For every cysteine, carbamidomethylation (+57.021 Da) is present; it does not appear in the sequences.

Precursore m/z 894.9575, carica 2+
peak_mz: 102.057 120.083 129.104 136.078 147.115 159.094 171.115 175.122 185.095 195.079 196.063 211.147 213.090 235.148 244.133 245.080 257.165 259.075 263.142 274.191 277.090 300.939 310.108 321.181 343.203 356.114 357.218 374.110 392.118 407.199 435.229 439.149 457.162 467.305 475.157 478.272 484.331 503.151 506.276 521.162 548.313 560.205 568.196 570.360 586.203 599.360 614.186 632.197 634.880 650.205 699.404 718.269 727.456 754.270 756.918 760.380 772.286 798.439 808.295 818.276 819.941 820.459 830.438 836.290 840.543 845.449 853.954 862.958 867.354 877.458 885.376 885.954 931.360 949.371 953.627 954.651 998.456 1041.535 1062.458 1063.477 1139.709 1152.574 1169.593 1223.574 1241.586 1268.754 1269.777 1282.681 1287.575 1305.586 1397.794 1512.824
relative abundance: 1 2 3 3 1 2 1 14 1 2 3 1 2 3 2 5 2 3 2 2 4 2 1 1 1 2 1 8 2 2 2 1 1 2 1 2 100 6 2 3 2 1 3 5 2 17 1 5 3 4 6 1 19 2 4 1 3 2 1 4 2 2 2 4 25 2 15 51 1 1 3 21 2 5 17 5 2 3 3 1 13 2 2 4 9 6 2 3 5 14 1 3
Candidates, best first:
#1 EM[Oxidation]DEEWLLKDPIVR: almost certain, 99%
Mods: oxidation on M2
Monoisotopic mass: 1787.8764 Da
Matched intensity: 81%
Cleavages seen: 12 of 13
Protein match: Pyruvate dehydrogenase E1 component subunit alpha (pdhA, A0A1D2LH44)
Location: 288-301
Taxon: Brochothrix thermosphacta
Precursor neutral mass: 1787.900 Da
Residues whose order the peaks leave open: P11-I12
Annotated peaks:
  175.122 y1
  274.191 y2
  484.331 y4
  599.360 y5
  727.456 y6
  840.543 y7
  953.627 y8
  1139.709 y9
  570.360 y9^2
  1268.754 y10
  634.880 y10^2
  1397.794 y11
  699.404 y11^2
  1512.824 y12
  756.918 y12^2
  830.438 y13^2
  277.090 b2
  392.118 b3
  521.162 b4
  650.205 b5
  836.290 b6
  949.371 b7
  1062.458 b8
  1305.586 b10
  257.165 y2-NH3
  467.305 y4-NH3
  798.439 y13-CH4SO^2
  213.090 b2-CH4SO
  374.110 b3-H2O
  457.162 b4-CH4SO
  503.151 b4-H2O
  586.203 b5-CH4SO
  632.197 b5-H2O
  772.286 b6-CH4SO
  818.276 b6-H2O
  885.376 b7-CH4SO
  931.360 b7-H2O
  998.456 b8-CH4SO
  1241.586 b10-CH4SO
  1287.575 b10-H2O
  102.057 a1
  808.295 a6
  862.958 prec-CH4SO^2
  885.954 prec-H2O^2
  211.147 int. PI
  244.133 int. KD
  245.080 int. DE
  357.218 int. LKD
  560.205 int. DEEW
  159.094 imm W

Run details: Sample conditions: material: bacterial cells; medium: meat simulation medium; time: exponential growth phase. Proteins were proteolysed with trypsin. Instrument: Q Exactive HF-X (fragmentation by HCD).